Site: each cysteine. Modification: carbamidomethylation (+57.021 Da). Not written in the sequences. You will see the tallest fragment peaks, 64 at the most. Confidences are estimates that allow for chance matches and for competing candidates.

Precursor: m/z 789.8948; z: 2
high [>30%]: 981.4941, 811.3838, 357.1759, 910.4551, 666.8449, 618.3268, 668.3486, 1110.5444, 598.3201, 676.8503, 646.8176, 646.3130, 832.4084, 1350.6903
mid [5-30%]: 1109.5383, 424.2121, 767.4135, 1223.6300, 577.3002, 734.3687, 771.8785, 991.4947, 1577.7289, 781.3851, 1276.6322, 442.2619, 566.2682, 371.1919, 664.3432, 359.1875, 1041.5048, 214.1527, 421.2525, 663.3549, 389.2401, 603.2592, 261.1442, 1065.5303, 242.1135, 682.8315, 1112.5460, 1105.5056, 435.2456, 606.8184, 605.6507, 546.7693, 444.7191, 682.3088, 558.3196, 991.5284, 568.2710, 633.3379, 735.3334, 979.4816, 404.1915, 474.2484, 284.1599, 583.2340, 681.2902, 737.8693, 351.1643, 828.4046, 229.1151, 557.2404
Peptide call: VEQLQAVM(ox)SSTLEK (high, 90%)
Mods: oxidation on M8
Molecular formula: C66H115N17O25S
Explained intensity: 41%
Cleavages seen: 8 of 13
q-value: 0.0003
From protein: WD repeat-containing protein 18 (WDR18, Q3SZD4)
Protein positions: 376-389
Protein's organism: Bos taurus
Precursor neutral mass: 1577.775 Da
Assigned peaks: 389.2401 = y3; 664.3432 = y6; 811.3838 = y7; 910.4551 = y8; 981.4941 = y9; 1109.5383 = y10; 1350.6903 = y12; 229.1151 = b2; 357.1759 = b3; 598.3201 = b5; 546.7693 = y10-NH3^2; 666.8449 = y12-H2O^2; 781.3851 = precursor-NH3^2; 371.1919 = internal-EQL; 1110.5444 = y10 M+1

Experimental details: Sample: Bos taurus. Protease: trypsin. The mass spectrometer was timsTOF.